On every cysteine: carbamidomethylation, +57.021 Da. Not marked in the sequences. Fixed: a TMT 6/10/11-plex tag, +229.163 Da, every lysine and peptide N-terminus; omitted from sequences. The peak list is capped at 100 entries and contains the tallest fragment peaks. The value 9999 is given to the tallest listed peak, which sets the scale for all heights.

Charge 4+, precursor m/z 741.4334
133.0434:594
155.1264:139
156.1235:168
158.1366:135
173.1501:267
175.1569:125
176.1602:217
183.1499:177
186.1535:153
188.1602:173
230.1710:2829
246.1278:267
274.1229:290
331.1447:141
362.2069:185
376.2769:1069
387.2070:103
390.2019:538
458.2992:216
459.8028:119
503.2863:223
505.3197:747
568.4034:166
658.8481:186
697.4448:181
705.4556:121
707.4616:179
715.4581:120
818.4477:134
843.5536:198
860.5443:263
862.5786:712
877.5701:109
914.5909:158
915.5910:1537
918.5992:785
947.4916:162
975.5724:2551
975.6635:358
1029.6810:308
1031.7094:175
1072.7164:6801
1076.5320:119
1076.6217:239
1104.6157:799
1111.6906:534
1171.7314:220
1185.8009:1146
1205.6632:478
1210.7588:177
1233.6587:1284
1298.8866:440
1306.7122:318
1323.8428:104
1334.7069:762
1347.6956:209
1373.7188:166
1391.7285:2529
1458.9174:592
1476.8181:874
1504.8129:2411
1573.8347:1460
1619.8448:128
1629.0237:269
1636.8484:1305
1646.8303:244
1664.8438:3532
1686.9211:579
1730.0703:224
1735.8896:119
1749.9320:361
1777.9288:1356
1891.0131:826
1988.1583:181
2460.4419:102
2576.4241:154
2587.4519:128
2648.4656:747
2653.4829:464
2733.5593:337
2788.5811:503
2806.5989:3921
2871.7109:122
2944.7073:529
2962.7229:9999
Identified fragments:
- y1, 376.2769
- y2, 505.3197
- y3, 862.5786
- y4, 975.6635
- y5, 1072.7164
- y6, 1185.8009
- y7, 1298.8866
- y8, 1458.9174
- y10, 1629.0237
- y11, 1730.0703
- y13, 1988.1583
- y15, 2460.4419
- b1, 390.2019
- b2, 503.2863
- b3, 860.5443
- b4, 975.5724
- b5, 1104.6157
- b6, 1233.6587
- b7, 1334.7069
- b8, 1391.7285
- b9, 1504.8129
- b10, 1664.8438
- b11, 1777.9288
- b12, 1891.0131
- b16, 2587.4519
- b7-H2O^2, 658.8481
- b8-H2O, 1373.7188
- b10-H2O, 1646.8303
- a1, 362.2069
- a5, 1076.6217
- a6, 1205.6632
- a7, 1306.7122
- a9, 1476.8181
- a10, 1636.8484
- a11, 1749.9320
- prec, 2962.7229
- internal LC-CO, 246.1278
- internal LC, 274.1229
- internal GLC, 331.1447
- internal LCL, 387.2070
- internal PLK, 568.4034
- internal PLKE, 697.4448
- C(cam) immonium, 133.0434
- intact tag, 230.1710
Peptide call: CIKDEETGLCLLPLKEK - confident
PTMs: only the fixed ones; Monoisotopic mass: 2961.7054 Da; Neutral mass: 2961.704 Da; Residues whose order the peaks leave open: none

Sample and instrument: The sample was prepared from Homo sapiens. The sample: strain: iPSC line with NKX2-1 GFP and SFTPC tdTomato reporters; material: iPSC-derived alveolar epithelial type 2 cells; genotype: doxycycline-inducible KRAS G12D in AAVS1; extract: whole proteome; tmt mix: doxycycline vs vehicle. Proteins were digested with trypsin. Data were collected on Q Exactive HF-X. The software merged each recognised isotope cluster into one peak at charge 1.